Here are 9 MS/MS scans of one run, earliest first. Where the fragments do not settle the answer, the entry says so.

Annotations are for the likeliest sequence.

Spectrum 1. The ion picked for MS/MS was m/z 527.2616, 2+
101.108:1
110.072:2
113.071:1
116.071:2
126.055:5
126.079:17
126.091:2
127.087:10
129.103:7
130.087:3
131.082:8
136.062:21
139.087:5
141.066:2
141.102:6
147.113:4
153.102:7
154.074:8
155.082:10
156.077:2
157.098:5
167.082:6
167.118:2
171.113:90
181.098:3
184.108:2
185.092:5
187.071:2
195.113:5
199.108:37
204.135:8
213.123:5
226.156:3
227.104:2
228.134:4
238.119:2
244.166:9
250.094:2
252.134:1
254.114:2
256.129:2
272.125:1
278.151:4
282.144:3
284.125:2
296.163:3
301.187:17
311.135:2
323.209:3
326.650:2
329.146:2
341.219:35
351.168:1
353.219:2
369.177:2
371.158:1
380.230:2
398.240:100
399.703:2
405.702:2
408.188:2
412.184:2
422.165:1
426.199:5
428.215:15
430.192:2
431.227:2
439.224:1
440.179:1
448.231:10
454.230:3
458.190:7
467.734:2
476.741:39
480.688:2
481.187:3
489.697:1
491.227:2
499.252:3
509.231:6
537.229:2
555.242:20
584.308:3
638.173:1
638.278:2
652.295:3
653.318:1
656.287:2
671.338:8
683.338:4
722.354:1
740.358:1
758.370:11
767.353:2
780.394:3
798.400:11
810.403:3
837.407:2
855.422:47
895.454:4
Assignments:
147.113 y1
244.166 y2
341.219 y3
584.308 y5
671.338 y6
758.370 y7
855.422 y8
428.215 y8++
476.741 y9++
199.108 b2
296.163 b3
129.103 y1-H2O
130.087 y1-NH3
226.156 y2-H2O
323.209 y3-H2O
740.358 y7-H2O
837.407 y8-H2O
467.734 y9-H2O++
181.098 b2-H2O
278.151 b3-H2O
509.231 b6-H2O
171.113 a2
157.098 internal-PS-CO
167.082 internal-PS-H2O
167.118 internal-PP-CO
185.092 internal-PS
195.113 internal-PP
254.114 internal-PSS-H2O
256.129 internal-E(cam)P-CO
272.125 internal-PSS
282.144 internal-PPS
284.125 internal-E(cam)P
329.146 internal-PSSG
369.177 internal-PPSS
426.199 internal-PPSSG
101.108 Imm-K
Candidate: TPPSSGE(cam)PPK
Probability correct: 35%
Alternatives: TPPSSE(cam)GPPK, probability 10%
These differ by one swap of neighbours.

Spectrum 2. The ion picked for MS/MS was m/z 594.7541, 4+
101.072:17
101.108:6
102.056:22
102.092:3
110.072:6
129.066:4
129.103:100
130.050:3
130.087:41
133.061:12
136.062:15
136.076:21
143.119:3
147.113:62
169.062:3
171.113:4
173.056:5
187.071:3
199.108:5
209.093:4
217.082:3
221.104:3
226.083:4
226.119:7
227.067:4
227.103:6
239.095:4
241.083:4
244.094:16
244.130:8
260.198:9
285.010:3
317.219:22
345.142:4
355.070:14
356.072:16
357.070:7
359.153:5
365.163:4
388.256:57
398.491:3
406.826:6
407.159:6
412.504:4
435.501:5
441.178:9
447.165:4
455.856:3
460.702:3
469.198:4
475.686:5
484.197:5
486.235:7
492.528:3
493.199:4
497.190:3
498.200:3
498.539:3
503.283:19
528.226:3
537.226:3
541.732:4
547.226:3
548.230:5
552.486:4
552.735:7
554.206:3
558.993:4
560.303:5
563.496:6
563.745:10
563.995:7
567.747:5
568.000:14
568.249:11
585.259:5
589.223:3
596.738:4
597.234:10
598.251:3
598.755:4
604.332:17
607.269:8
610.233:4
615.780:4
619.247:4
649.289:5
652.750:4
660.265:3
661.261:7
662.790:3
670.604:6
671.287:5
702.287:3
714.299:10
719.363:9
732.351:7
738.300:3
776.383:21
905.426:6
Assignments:
147.113 y1
260.198 y2
317.219 y3
388.256 y4
503.283 y5
604.332 y6
719.363 y7
776.383 y8
905.426 y9
244.130 b2
486.235 b5
649.289 b6
129.103 y1-H2O
130.087 y1-NH3
226.119 b2-H2O
227.103 b2-NH3
101.108 a1
244.094 internal-DAG
345.142 internal-TDAG
101.072 Imm-Q
102.056 Imm-E
110.072 Imm-H
136.076 Imm-Y
Candidate: KDQGGYT(ph)MHQDQEGDTDAGLK picked at isotope +2
Probability correct: 75%
Alternatives: KDQGGY(ph)TMHQDQEGDTDAGLK picked at isotope +2, probability 10%
The doubt is over which residue is modified.

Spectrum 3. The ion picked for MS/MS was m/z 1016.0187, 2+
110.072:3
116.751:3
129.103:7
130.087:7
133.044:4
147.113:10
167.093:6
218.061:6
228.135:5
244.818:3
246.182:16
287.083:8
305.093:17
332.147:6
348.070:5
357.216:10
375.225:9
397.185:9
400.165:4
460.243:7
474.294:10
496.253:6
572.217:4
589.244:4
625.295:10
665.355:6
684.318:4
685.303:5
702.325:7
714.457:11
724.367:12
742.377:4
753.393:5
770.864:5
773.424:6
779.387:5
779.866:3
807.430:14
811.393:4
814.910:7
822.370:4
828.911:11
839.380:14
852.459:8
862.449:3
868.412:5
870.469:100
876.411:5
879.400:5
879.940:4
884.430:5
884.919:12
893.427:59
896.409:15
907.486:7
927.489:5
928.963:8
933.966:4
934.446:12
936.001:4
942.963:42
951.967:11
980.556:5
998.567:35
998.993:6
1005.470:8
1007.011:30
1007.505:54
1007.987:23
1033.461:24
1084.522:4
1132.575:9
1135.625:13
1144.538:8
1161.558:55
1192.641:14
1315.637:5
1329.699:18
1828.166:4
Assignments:
147.113 y1
246.182 y2
375.225 y3
474.294 y4
773.424 y8
870.469 y9
998.567 y10
1135.625 y11
1329.699 y12
665.355 y12++
807.430 y15++
907.486 y17++
936.001 y18++
218.061 b2
305.093 b3
589.244 b6
702.325 b7
896.409 b8
1033.461 b9
1161.558 b10
1315.637 b12
828.911 b16++
893.427 b17++
942.963 b18++
129.103 y1-H2O
130.087 y1-NH3
357.216 y3-H2O
852.459 y9-H2O
980.556 y10-H2O
927.489 y18-NH3++
287.083 b3-H2O
400.165 b4-H2O
572.217 b6-NH3
684.318 b7-H2O
685.303 b7-NH3
1144.538 b10-NH3
770.864 b15-NH3++
884.430 b17-H2O++
884.919 b17-NH3++
933.966 b18-H2O++
934.446 b18-NH3++
133.044 a1
868.412 a8
1005.470 a9
1007.011 precursor-H2O++
1007.505 precursor-NH3++
228.135 internal-NI
332.147 internal-H(cam)H
397.185 internal-PGGGQ
460.243 internal-H(cam)HK
496.253 internal-PGGGQV
110.072 Imm-H
Candidate: C(cam)GSLGNIH(cam)HKPGGGQVEVK
Probability correct: 50%
Alternatives: C(cam)GSLGNIHH(cam)KPGGGQVEVK, probability 25%
The doubt is over which residue is modified.

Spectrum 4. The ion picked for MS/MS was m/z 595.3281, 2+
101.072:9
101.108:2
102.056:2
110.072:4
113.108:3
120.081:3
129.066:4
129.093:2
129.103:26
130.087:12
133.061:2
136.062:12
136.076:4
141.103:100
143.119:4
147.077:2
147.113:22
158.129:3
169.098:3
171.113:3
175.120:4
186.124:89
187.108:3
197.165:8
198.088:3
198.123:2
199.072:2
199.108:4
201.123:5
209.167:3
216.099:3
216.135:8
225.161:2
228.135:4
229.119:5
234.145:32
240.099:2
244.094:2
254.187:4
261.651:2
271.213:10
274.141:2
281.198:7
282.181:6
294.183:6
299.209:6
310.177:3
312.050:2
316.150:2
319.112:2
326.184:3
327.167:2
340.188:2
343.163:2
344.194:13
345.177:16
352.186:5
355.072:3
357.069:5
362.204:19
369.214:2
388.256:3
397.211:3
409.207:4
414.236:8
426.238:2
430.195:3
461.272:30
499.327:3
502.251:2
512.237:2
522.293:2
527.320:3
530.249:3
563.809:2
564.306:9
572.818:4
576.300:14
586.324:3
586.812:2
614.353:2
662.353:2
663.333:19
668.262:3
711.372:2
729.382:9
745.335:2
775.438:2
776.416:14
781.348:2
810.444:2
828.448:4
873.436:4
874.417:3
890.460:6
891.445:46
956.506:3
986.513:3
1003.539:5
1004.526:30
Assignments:
147.113 y1
234.145 y2
362.204 y3
461.272 y4
662.353 y6
775.438 y7
890.460 y8
1003.539 y9
729.382 b6
828.448 b7
956.506 b8
129.103 y1-H2O
130.087 y1-NH3
216.135 y2-H2O
344.194 y3-H2O
345.177 y3-NH3
873.436 y8-NH3
986.513 y9-NH3
282.181 b2-H2O
397.211 b3-H2O
711.372 b6-H2O
810.444 b7-H2O
586.324 precursor-H2O++
586.812 precursor-NH3++
316.150 internal-DLS
414.236 internal-LSNV
430.195 internal-DLSN
101.072 Imm-Q
101.108 Imm-K
Candidate: K(cm)LDLSNVQSK
Probability correct: 75%

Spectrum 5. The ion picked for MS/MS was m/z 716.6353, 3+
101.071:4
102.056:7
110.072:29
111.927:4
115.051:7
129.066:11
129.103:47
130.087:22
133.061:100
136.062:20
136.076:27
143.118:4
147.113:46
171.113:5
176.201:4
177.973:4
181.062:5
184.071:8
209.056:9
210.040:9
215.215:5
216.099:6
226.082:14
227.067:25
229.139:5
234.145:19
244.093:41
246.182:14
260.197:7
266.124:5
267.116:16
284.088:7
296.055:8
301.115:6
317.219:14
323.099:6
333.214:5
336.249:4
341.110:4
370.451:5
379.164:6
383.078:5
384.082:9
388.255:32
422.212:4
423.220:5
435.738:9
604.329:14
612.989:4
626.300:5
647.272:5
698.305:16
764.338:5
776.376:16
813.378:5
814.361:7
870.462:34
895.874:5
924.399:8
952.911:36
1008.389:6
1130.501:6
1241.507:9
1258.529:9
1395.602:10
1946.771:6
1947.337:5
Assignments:
147.113 y1
260.197 y2
317.219 y3
388.255 y4
604.329 y6
776.376 y8
1130.501 y11
1395.602 y13
698.305 y13++
814.361 y15++
924.399 y17++
952.911 y18++
244.093 b2
301.115 b3
129.103 y1-H2O
130.087 y1-NH3
226.082 b2-H2O
227.067 b2-NH3
284.088 b3-NH3
341.110 b4-NH3
216.099 a2
115.051 internal-GG
129.066 internal-AG
143.118 internal-GL-CO
171.113 internal-GL
266.124 internal-HQ
379.164 internal-GGYT
101.071 Imm-Q
110.072 Imm-H
136.076 Imm-Y
Candidate: DQGGYTMHQDQE(-h2o)GDTDAGLK
Probability correct: 45%
Alternatives: DQGGYTMHQD(-h2o)QEGDTDAGLK, probability 40%
The doubt is over which residue is modified.

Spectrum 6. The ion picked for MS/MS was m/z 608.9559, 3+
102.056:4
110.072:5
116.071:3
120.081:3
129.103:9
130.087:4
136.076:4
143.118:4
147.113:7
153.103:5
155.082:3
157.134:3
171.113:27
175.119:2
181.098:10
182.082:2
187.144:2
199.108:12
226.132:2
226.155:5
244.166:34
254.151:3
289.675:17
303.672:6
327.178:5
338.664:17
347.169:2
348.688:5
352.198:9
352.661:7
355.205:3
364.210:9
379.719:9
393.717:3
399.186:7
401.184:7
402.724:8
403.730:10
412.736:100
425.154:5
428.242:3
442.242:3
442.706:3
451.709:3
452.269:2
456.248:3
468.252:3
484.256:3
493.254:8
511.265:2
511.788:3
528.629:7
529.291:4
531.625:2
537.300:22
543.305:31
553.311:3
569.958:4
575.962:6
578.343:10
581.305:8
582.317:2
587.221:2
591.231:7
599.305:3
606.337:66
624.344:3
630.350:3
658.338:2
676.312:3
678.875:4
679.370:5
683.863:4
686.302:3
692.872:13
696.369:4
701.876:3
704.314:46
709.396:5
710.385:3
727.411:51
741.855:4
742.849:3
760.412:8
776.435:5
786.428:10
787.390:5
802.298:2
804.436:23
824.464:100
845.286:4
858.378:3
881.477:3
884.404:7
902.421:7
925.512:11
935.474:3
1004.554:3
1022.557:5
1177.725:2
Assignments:
147.113 y1
244.166 y2
727.411 y6
364.210 y6++
824.464 y7
412.736 y7++
925.512 y8
1022.557 y9
511.788 y9++
425.154 b3
802.298 b6
129.103 y1-H2O
130.087 y1-NH3
226.155 y2-H2O
709.396 y6-H2O
710.385 y6-NH3
355.205 y6-H2O++
403.730 y7-H2O++
1004.554 y9-H2O
226.132 b2-H3PO4
327.178 b3-H3PO4
591.231 b5-H3PO4
704.314 b6-H3PO4
352.661 b6-H3PO4++
401.184 b7-H3PO4++
902.421 b8-H3PO4
451.709 b8-H3PO4++
741.855 b13-H3PO4++
575.962 precursor-H3PO4+++
171.113 internal-TP-CO
181.098 internal-TP-H2O
199.108 internal-TP
484.256 internal-PTRE
581.305 internal-PPTRE
102.056 Imm-E
Candidate: S(ph)RTPS(ph)LPTPPTREPK picked at isotope +1
Probability correct: 65%
Alternatives: SRT(ph)PS(ph)LPTPPTREPK picked at isotope +1, probability 30%
The doubt is over which residue is modified.

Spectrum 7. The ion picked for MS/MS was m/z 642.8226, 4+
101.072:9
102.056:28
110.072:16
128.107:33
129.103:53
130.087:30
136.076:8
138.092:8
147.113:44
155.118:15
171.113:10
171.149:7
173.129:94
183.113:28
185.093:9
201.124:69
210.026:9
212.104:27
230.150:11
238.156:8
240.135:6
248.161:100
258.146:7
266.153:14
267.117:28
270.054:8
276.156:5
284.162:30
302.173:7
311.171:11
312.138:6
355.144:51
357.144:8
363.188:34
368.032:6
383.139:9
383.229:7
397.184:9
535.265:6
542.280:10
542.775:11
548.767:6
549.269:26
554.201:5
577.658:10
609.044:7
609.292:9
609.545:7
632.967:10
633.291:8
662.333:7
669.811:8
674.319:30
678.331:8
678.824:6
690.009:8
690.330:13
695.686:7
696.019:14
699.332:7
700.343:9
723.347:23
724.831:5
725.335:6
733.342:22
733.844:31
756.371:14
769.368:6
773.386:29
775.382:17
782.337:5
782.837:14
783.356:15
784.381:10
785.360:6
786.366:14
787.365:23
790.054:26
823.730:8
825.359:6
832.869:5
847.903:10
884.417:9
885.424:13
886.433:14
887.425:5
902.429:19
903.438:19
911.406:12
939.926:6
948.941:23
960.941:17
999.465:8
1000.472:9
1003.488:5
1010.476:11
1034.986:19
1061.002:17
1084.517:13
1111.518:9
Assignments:
147.113 y1
248.161 y2
363.188 y3
662.333 y11++
948.941 y17++
632.967 y17+++
999.465 y18++
1034.986 y19++
690.330 y19+++
1084.517 y20++
723.347 y20+++
756.371 y21+++
790.054 y22+++
823.730 y23+++
201.124 b2
302.173 b3
129.103 y1-H2O
130.087 y1-NH3
230.150 y2-H2O
609.292 y5-H2O
183.113 b2-H2O
284.162 b3-H2O
383.229 b4-H2O
173.129 a2
101.072 Imm-Q
102.056 Imm-E
136.076 Imm-Y
Candidate: VTTVVATPGQGPDRPQEVSYTDTK with a sodium ion in place of a proton (+21.982 Da); the site is not settled
Probability correct: 40%

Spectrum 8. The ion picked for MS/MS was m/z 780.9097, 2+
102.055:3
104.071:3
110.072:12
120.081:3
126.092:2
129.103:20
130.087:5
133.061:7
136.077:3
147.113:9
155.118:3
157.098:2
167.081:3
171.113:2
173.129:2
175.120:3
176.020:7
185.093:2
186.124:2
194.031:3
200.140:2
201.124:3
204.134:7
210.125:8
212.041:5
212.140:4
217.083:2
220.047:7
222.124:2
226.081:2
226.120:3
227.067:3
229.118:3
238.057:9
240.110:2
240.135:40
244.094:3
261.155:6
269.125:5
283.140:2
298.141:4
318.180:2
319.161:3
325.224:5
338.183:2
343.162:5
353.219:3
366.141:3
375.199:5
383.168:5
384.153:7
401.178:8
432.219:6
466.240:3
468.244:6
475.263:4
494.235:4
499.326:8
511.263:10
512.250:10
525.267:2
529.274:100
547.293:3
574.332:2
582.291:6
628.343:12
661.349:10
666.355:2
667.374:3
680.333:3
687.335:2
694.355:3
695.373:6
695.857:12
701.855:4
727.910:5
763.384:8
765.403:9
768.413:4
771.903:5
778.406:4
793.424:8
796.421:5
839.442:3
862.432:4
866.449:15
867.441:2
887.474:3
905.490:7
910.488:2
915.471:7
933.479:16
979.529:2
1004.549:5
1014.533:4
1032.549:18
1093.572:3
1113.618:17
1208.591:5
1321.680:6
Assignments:
147.113 y1
261.155 y2
318.180 y3
375.199 y4
432.219 y5
529.274 y6
628.343 y7
765.403 y8
866.449 y9
979.529 y10
1093.572 y11
547.293 y11++
1208.591 y12
1321.680 y13
661.349 y13++
695.857 y14++
171.113 b2
240.135 b3
353.219 b4
468.244 b5
582.291 b6
695.373 b7
796.421 b8
933.479 b9
1032.549 b10
129.103 y1-H2O
130.087 y1-NH3
512.250 y6-NH3
222.124 b3-H2O
778.406 b8-H2O
915.471 b9-H2O
1014.533 b10-H2O
212.140 a3
325.224 a4
667.374 a7
905.490 a9
1004.549 a10
771.903 precursor-H2O++
201.124 internal-LD-CO
229.118 internal-LD
269.125 internal-PGGG
298.141 internal-S(-h2o)LD
338.183 internal-THV
343.162 internal-LDN
383.168 internal-PGGGN
466.240 internal-NITH
110.072 Imm-H
Candidate: IGS(-h2o)LDNITHVPGGGNK
Probability correct: 90%

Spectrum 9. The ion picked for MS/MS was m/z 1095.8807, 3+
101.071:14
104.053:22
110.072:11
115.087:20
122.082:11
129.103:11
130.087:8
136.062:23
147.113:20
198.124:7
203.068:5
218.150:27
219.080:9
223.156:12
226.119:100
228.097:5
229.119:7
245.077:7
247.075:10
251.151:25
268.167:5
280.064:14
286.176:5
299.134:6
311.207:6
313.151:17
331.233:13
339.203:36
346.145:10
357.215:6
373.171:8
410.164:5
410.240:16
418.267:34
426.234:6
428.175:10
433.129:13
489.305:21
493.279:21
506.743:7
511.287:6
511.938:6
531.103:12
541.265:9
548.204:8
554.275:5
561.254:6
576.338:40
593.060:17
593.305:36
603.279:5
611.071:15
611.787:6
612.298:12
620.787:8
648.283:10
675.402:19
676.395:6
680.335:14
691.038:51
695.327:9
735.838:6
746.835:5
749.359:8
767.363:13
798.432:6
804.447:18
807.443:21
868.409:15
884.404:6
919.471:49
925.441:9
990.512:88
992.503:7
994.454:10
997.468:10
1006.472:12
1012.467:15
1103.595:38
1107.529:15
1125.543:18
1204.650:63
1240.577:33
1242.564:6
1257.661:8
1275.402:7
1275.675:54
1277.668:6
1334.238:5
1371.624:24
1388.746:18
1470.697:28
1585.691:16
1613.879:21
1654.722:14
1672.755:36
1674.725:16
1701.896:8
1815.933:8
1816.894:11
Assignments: no ion series assigned
Candidate: unidentified

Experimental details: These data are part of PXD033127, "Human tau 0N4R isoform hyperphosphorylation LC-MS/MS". Sample organism: Homo sapiens. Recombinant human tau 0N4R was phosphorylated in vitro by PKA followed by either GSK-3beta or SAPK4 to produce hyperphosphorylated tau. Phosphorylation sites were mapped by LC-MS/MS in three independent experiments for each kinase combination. Experimental condition: material: recombinant tau 0N4R protein; genotype: wild type tau; treatment: PKA then GSK-3beta phosphorylation. Proteins were subjected to digestion with trypsin. Acquisition instrument: Q Exactive.